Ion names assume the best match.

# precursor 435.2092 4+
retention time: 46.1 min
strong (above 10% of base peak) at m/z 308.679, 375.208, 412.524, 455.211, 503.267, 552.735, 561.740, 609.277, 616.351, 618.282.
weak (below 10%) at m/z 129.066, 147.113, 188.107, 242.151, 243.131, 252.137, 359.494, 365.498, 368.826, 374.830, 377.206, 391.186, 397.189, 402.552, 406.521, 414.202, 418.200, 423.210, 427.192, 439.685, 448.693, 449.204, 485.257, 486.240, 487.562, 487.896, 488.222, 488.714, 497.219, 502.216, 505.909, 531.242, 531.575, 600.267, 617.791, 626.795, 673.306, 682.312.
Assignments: y1 147.113, y3 375.208, y3^2+ 188.107, y4 503.267, y4^2+ 252.137, y5 616.351, y5^2+ 308.679, b4 502.216, b8^2+ 448.693, b9^2+ 497.219, b10^2+ 561.740, b10^3+ 374.830, b11^2+ 618.282, b11^3+ 412.524, b12^2+ 682.312, b12^3+ 455.211, b13^3+ 487.562, b14^3+ 531.242, y4-H2O 485.257, y4-NH3 486.240, b8-H2O^2+ 439.685, b10-H2O^2+ 552.735, b11-H2O^2+ 609.277, b12-H2O^2+ 673.306, internal IQ 242.151, b13^3+ isotope 487.896, b14^3+ isotope 531.575
Hits:
  EKEDAHADPEIQPMK - high
Chemical formula: C73H116N20O27S; Precursor mass error: +2.2 ppm; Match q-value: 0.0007; From protein: Neuronal cell adhesion molecule (Nrcam, Q810U4); Location: 1154-1168

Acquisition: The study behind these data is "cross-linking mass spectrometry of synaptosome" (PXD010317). Species of origin: Mus musculus. Sample conditions: run type: fraction series; strain: C57BL/6; material: cerebellum; extract: synaptosome fraction; treatment: DSSO cross-linking; fraction: SCX fraction 18. The peptides come from proteins digested with trypsin. MS instrument: LTQ Orbitrap Elite | fragmentation: CID.